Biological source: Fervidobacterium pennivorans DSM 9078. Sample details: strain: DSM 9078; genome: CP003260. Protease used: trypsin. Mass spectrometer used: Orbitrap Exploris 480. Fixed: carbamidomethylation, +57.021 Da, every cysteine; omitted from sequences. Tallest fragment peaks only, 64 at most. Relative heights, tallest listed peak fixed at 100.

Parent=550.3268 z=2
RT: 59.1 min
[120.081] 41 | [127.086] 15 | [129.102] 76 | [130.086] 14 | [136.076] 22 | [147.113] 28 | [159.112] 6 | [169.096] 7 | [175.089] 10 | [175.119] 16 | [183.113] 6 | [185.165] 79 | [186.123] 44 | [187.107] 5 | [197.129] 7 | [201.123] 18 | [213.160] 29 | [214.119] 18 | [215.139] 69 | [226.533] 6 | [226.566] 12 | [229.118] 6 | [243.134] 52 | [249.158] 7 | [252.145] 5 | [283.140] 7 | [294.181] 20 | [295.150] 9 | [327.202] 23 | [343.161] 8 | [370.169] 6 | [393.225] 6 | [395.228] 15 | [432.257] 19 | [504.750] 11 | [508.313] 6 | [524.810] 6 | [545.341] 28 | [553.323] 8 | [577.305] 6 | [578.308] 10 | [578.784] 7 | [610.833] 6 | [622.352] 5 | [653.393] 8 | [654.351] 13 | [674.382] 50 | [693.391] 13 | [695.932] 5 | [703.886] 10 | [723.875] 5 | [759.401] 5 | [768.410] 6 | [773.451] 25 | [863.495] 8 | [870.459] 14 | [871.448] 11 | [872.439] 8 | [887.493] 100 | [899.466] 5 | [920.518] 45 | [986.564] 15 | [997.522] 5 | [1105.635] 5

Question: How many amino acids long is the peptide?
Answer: Number of residues: 10.

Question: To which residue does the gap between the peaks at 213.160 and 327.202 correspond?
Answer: The peaks are 114.042 apart, matching asparagine (N) with residue mass 114.043.

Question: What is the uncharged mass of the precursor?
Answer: Taking the proton mass 1.00728 off the m/z and then multiplying by 2 gives 1098.639 Da.

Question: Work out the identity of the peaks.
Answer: 887.49 = y8, 185.17 = a2, 674.38 = y6, 213.16 = b2, 545.34 = y5, 773.45 = y7, 327.20 = b3, 432.26 = y4, 175.12 = y1, 986.56 = y9, 870.46 = y8-NH3, 343.16 = internal-NVE

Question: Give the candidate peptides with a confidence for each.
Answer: IVNVEIGSLR
Estimated probability: 0.99

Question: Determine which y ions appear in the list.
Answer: y1, y4, y5, y6, y7, y8 and y9.

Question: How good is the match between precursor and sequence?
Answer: The m/z calculates to 550.3271, so the error is -0.6 ppm.

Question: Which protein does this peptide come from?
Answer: Glutamine-dependent NAD(+) synthetase (nadE, H9UBC2), residues 270 to 279.